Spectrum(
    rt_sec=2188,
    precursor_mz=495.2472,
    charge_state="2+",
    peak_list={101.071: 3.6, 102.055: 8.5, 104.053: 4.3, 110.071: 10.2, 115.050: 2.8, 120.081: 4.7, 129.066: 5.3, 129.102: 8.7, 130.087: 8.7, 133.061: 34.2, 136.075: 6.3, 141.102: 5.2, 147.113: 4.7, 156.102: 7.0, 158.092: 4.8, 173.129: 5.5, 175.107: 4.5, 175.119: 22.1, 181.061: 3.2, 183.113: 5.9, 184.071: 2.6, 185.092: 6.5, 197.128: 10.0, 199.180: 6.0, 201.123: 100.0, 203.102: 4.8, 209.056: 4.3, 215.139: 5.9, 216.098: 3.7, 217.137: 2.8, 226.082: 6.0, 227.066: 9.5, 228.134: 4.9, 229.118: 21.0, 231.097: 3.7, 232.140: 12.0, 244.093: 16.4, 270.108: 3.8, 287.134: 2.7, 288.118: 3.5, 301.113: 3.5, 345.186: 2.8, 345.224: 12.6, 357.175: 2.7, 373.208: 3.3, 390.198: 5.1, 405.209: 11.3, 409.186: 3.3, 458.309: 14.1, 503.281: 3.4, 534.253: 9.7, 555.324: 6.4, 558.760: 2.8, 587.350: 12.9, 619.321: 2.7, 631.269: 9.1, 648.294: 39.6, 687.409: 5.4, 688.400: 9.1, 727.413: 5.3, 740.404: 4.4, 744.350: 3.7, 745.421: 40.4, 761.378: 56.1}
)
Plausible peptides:
- DILNETER (99%)
Calculated mass: 988.4825 Da | Mass error: -2.7 ppm | Explained intensity: 50% | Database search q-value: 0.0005 | Taxon: Drosophila melanogaster | Residues the ladder does not order: D1-I2, T6-E7
Peak assignments: 175.12 (y1); 405.21 (y3); 534.25 (y4); 648.29 (y5); 761.38 (y6); 229.12 (b2); 158.09 (y1-NH3); 287.13 (y2-NH3); 631.27 (y5-NH3); 744.35 (y6-NH3); 201.12 (a2); 203.10 (int. ET-CO); 216.10 (int. NE-CO); 226.08 (int. NE-H2O); 228.13 (int. LN); 231.10 (int. ET); 244.09 (int. NE); 357.18 (int. LNE); 102.06 (Imm-E)

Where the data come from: The material is from Drosophila melanogaster. The digesting enzyme was trypsin. Spectra were recorded on Q Exactive using HCD fragmentation.